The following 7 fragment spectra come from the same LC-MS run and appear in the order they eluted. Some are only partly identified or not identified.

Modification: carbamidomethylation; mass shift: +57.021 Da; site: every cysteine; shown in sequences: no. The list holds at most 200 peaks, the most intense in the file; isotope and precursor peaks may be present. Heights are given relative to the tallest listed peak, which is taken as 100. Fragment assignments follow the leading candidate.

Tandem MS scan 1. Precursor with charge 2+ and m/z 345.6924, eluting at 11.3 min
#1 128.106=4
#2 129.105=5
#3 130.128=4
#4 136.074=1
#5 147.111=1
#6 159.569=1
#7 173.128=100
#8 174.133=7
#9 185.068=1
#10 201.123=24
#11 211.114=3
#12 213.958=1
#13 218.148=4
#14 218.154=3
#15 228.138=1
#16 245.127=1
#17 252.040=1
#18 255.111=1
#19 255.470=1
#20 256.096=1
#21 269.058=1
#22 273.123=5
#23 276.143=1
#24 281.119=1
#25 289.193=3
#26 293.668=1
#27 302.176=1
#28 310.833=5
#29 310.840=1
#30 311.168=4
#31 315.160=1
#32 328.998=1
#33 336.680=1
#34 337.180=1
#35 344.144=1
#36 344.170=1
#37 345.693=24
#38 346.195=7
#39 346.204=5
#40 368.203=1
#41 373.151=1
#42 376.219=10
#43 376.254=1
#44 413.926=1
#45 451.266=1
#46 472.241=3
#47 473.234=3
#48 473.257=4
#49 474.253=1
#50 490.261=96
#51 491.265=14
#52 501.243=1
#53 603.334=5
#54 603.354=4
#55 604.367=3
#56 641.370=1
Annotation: 147.11: y1 +K; 218.15: y2 +A; 289.19: y3 +A; 376.22: y4 +S; 490.26: y5 +N; 603.35: y6 +L; 302.18: y6(2+); 201.12: b2 +SL; 315.16: b3 +N; 473.23: b5 +SA; 129.11: y1-H2O; 472.24: y5-H2O; 293.67: y6-NH3(2+); 173.13: a2; 336.68: parent-H2O(2+); 337.18: parent-NH3(2+); 345.69: parent(2+); 255.11: int. NSA-H2O; 273.12: int. NSA; 174.13: a2 M+1; 346.20: parent(2+) M+1; 491.27: y5 M+1; 604.37: y6 M+1
Best match: SLNSAAK
Reliability: strong, 85%
Other candidates: none in contention

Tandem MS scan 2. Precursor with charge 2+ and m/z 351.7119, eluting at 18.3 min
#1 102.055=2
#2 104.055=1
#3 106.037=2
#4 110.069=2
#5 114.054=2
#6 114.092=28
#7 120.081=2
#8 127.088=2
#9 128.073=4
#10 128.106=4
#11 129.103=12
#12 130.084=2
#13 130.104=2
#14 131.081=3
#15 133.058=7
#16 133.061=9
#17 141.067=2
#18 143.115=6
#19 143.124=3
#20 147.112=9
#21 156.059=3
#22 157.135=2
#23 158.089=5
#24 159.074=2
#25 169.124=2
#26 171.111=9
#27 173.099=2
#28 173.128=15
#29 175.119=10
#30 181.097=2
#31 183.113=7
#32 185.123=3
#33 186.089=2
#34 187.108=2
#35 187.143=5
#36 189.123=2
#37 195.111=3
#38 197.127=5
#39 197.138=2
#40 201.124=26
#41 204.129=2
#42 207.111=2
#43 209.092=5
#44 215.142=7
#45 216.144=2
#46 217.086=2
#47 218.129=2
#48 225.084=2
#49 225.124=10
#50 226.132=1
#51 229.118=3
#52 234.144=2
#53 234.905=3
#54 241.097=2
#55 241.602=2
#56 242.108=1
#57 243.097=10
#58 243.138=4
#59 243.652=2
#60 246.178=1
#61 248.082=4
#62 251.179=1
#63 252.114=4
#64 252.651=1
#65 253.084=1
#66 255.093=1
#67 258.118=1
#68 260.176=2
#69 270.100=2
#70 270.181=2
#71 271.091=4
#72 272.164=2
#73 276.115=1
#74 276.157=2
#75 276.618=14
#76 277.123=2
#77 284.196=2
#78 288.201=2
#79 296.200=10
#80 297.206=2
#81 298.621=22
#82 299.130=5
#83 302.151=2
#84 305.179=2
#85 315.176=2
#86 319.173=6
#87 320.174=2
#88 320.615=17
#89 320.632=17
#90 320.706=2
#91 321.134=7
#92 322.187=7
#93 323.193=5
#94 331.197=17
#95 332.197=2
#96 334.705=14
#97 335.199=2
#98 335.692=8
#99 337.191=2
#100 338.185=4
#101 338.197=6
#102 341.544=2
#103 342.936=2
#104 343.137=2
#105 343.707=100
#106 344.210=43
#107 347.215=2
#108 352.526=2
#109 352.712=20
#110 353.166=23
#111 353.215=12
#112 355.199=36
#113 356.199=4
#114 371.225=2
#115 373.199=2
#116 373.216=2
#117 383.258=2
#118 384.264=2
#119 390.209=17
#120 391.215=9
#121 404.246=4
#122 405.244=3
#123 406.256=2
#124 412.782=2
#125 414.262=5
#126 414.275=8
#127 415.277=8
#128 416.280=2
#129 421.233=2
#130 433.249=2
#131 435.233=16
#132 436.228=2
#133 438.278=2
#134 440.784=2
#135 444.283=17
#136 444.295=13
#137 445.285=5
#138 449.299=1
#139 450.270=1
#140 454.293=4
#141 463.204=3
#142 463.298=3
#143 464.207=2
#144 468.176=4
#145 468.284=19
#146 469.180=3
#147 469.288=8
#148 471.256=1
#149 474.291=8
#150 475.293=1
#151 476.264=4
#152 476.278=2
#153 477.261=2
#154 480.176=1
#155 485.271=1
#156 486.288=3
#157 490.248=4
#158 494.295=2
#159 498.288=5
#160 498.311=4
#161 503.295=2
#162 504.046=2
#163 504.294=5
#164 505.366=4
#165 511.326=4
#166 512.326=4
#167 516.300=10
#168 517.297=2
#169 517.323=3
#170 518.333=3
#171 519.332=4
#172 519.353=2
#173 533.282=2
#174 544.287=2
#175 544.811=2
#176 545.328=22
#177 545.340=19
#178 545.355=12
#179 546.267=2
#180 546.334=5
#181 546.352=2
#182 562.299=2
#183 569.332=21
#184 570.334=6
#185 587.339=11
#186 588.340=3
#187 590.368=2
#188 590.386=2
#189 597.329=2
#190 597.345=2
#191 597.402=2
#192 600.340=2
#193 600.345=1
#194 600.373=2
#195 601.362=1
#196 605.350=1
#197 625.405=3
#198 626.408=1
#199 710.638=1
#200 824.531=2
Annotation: none
Best match: unknown

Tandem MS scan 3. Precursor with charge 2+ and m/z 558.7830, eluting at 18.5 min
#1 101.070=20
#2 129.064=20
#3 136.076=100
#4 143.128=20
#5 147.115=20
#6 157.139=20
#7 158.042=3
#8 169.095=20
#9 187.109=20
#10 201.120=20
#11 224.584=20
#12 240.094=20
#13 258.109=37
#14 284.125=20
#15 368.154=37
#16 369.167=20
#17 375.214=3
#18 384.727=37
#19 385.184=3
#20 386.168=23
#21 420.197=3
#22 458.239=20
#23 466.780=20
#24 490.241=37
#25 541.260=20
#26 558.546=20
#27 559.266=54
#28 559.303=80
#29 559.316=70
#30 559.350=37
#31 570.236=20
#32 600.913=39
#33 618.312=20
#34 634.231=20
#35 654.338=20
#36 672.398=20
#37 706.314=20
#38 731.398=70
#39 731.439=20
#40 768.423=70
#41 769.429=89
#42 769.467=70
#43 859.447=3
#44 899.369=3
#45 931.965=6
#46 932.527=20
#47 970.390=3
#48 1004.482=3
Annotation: 147.12: y1 +K; 375.21: y3 +VE; 490.24: y4 +D; 618.31: y5 +Q; 731.40: y6 +L; 859.45: y7 +Q; 258.11: b2 +EQ; 386.17: b3 +Q; 240.09: b2-H2O; 368.15: b3-H2O; 101.07: immonium Q
Best match: EQQLQDVEK
Reliability: strong, 95%
Other candidates: none in contention

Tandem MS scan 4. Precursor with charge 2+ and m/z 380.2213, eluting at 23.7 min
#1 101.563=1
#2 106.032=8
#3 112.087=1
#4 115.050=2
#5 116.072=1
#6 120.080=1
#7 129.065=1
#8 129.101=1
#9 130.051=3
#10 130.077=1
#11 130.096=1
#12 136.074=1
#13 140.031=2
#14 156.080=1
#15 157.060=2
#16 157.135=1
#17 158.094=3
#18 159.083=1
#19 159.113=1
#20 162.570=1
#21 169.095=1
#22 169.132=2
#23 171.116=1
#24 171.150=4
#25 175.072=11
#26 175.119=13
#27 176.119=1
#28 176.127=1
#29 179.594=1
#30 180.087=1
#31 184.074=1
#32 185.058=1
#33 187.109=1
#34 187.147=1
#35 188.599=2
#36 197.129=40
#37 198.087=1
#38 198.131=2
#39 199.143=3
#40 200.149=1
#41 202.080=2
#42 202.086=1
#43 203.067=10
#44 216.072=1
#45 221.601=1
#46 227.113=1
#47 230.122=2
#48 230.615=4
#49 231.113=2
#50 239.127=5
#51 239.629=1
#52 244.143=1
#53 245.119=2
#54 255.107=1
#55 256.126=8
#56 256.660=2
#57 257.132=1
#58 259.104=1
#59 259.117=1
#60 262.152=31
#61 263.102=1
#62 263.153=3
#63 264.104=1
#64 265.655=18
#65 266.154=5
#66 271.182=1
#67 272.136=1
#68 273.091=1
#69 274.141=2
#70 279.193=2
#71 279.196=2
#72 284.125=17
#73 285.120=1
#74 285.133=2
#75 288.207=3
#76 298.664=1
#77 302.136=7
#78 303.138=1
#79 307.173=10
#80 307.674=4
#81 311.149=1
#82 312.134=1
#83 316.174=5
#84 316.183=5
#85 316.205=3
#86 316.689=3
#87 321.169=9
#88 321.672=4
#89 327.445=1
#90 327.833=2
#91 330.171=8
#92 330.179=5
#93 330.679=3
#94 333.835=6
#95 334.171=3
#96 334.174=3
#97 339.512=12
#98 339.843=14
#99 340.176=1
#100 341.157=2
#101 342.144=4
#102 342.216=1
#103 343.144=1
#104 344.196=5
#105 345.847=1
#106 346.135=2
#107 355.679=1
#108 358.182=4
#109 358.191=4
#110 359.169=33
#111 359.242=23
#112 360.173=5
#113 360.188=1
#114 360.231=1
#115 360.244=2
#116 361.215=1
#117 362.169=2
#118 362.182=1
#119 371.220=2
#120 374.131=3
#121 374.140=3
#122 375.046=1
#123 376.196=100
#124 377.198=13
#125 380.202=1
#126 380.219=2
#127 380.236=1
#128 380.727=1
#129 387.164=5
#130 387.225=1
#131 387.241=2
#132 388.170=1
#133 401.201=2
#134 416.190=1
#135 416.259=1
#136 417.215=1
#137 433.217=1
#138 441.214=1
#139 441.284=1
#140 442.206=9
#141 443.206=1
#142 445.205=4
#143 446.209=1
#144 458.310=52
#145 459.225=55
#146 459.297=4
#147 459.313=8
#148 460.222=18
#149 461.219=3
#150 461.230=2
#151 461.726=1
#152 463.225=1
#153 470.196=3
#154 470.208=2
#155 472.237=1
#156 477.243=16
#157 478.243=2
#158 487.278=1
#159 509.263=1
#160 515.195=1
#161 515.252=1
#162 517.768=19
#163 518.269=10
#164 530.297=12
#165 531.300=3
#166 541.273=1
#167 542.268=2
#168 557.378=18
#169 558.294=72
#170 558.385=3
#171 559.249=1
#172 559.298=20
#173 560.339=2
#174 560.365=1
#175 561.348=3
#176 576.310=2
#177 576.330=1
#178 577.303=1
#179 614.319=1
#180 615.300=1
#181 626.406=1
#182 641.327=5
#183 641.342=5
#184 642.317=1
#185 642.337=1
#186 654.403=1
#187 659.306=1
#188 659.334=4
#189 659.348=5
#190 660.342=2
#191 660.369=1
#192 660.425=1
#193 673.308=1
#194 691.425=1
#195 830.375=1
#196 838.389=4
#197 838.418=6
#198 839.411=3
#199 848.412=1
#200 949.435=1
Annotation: 175.12: y1 +R; 288.21: y2 +L; 359.24: y3 +A; 458.31: y4 +V; 557.38: y5 +V; 279.19: y5(2+); 203.07: b2 +DS; 302.14: b3 +V; 401.20: b4 +V; 472.24: b5 +A; 158.09: y1-NH3; 271.18: y2-NH3; 342.22: y3-NH3; 441.28: y4-NH3; 626.41: y6-H2O; 185.06: b2-H2O; 284.13: b3-H2O; 175.07: a2; 274.14: a3; 371.22: parent-H2O(2+); 380.22: parent(2+); 112.09: immonium R-NH3; 176.12: y1 M+1; 285.13: b3-H2O M+1; 303.14: b3 M+1; 380.73: parent(2+) M+1; 459.31: y4 M+1; 558.39: y5 M+1
Best match: DSVVALR
Reliability: strong, 85%
Other candidates: none in contention

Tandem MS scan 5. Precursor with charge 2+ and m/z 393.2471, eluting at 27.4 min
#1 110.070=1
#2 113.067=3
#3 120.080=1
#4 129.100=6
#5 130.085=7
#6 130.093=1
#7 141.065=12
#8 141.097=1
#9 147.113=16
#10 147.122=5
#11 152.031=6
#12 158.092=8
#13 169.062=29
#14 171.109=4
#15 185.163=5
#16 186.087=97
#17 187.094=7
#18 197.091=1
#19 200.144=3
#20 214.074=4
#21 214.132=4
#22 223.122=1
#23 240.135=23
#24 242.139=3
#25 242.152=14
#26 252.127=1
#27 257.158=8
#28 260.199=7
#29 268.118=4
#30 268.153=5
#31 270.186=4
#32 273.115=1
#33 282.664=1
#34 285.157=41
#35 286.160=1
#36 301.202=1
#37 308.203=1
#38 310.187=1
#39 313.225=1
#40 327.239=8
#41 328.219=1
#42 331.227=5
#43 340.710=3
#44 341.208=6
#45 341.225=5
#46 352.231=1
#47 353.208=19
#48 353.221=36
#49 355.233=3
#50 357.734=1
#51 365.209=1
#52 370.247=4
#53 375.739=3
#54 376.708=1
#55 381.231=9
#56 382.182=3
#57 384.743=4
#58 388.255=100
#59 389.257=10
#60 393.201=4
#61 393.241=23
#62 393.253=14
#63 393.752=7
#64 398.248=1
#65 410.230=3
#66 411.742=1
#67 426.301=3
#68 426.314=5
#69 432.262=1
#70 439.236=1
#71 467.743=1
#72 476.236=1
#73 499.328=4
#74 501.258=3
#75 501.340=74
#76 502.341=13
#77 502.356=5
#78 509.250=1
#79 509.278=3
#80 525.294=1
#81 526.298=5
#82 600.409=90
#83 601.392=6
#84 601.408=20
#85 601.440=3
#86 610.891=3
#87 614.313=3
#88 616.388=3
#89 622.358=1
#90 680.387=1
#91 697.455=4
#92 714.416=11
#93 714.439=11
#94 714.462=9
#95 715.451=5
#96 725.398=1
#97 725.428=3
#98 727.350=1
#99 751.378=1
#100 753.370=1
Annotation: 147.11: y1 +K; 260.20: y2 +I; 331.23: y3 +A; 388.26: y4 +G; 501.34: y5 +L; 600.41: y6 +V; 714.46: y7 +N; 357.73: y7(2+); 186.09: b2 +AN; 285.16: b3 +V; 398.25: b4 +L; 526.30: b6 +GA; 129.10: y1-H2O; 130.09: y1-NH3; 313.23: y3-H2O; 370.25: y4-H2O; 169.06: b2-NH3; 509.28: b6-NH3; 622.36: b7-NH3; 158.09: a2; 257.16: a3; 384.74: parent-NH3(2+); 393.25: parent(2+); 242.15: int. LGA; 270.19: int. VLG; 355.23: int. LGAI; 187.09: b2 M+1; 286.16: b3 M+1; 389.26: y4 M+1; 393.75: parent(2+) M+1; 502.34: y5 M+1; 601.41: y6 M+1
Best match: ANVLGAIK
Reliability: strong, 95%
Other candidates: none in contention

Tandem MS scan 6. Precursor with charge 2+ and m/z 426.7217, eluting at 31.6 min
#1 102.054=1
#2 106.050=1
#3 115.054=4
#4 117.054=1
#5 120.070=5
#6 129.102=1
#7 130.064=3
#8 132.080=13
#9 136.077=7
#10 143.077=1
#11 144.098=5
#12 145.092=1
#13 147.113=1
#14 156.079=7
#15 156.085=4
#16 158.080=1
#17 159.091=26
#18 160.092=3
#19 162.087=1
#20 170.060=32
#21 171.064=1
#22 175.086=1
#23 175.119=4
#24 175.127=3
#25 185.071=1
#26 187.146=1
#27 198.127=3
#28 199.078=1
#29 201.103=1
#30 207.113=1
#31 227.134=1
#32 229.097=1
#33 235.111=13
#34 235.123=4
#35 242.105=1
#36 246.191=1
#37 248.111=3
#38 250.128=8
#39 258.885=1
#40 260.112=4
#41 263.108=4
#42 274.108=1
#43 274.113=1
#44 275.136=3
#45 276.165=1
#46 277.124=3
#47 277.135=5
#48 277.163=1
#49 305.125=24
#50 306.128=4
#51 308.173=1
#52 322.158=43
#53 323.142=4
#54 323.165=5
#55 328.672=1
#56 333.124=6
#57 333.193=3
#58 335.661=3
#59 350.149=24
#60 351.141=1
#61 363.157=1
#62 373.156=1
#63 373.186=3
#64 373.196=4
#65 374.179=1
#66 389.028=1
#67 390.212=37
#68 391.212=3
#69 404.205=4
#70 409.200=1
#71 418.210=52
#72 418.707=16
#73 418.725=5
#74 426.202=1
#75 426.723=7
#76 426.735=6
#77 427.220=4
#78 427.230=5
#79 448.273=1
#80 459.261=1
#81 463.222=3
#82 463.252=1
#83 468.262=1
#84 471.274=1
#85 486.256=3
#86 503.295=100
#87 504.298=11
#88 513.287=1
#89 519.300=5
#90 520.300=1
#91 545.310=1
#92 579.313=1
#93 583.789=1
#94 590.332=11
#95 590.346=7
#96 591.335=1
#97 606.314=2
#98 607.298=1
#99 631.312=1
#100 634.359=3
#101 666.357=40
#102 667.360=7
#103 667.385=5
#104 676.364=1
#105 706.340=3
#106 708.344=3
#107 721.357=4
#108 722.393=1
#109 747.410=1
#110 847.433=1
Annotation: 175.12: y1 +R; 276.17: y2 +T; 333.19: y3 +G; 390.21: y4 +G; 503.30: y5 +L; 666.36: y6 +Y; 350.15: b2 +WY; 463.22: b3 +L; 373.19: y4-NH3; 486.26: y5-NH3; 322.16: a2; 418.21: parent-NH3(2+); 426.72: parent(2+); 136.08: immonium Y; 159.09: immonium W; 160.09: immonium W M+1; 323.17: a2 M+1; 391.21: y4 M+1; 418.71: parent-NH3(2+) M+1; 427.22: parent(2+) M+1; 427.23: parent(2+) M+1; 504.30: y5 M+1; 667.36: y6 M+1
Best match: WYLGGTR
Reliability: strong, 90%
Other candidates: none in contention

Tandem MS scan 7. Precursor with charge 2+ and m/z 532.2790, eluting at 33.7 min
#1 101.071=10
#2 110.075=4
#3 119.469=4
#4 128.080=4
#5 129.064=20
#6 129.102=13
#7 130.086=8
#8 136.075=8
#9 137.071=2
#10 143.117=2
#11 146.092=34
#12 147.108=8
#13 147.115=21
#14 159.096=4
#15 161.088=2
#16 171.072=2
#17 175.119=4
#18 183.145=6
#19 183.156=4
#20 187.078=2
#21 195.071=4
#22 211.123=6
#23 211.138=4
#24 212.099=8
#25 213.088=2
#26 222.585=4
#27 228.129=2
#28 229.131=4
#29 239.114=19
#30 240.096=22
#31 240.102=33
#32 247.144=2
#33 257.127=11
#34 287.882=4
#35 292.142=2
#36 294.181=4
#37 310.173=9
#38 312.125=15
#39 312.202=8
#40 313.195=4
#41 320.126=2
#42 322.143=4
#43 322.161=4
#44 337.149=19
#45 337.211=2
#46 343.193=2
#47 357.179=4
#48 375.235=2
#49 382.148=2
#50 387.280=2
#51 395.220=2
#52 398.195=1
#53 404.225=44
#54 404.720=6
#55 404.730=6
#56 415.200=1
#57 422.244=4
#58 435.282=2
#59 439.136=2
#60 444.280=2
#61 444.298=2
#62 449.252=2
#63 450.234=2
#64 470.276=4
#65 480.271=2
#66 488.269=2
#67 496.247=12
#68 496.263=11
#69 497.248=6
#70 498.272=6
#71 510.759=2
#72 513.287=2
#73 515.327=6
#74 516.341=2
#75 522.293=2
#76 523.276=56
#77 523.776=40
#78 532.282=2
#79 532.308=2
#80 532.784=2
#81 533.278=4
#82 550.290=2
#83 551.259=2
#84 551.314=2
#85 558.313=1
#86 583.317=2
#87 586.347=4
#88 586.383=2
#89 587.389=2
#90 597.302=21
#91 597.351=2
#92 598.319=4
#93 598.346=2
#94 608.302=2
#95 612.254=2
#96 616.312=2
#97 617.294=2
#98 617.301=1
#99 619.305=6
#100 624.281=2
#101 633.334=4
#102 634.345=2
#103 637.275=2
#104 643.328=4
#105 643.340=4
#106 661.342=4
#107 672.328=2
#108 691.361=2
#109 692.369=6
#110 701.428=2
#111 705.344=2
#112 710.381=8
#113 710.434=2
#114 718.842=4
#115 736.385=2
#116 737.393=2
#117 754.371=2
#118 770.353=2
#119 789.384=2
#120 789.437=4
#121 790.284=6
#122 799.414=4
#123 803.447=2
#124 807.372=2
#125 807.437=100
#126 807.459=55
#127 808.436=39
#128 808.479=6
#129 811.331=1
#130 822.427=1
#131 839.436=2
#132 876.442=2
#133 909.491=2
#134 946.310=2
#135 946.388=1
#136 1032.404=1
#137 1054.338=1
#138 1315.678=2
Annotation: 147.12: y1 +K; 310.17: y2 +Y; 496.26: y3 +W; 597.30: y4 +T; 710.38: y5 +L; 807.44: y6 +P; 404.23: y6(2+); 257.13: b2 +QQ; 754.37: b6; 129.10: y1-H2O; 130.09: y1-NH3; 692.37: y5-H2O; 789.44: y6-H2O; 395.22: y6-H2O(2+); 239.11: b2-H2O; 240.10: b2-NH3; 337.15: b3-NH3; 449.25: b4-H2O; 450.23: b4-NH3; 550.29: b5-H2O; 736.39: b6-H2O; 101.07: a1; 229.13: a2; 523.28: parent-H2O(2+); 532.28: parent(2+); 498.27: int. PLTW; 661.34: int. PLTWY; 136.08: immonium Y; 404.72: y6(2+) M+1; 404.73: y6(2+) M+1; 523.78: parent-H2O(2+) M+1; 532.78: parent(2+) M+1; 808.44: y6 M+1
Best match: QQPLTWYK
Reliability: strong, 90%
Other candidates: none in contention

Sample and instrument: Organism of origin: Vitis vinifera. The study optimises a vacuum-infiltration-centrifugation method to extract apoplastic fluid from grapevine leaves for simultaneous proteome and metabolome profiling. Two cultivars, Trincadeira and Regent, were sampled from clonal plants. Proteins were fractionated by 1D gel and digested in-gel. Experimental condition: material: leaf apoplastic fluid; extract: apoplastic proteins, methanol/ammonium acetate precipitated, in-gel trypsin digest. Protease used: trypsin. Source instrument: TripleTOF 6600.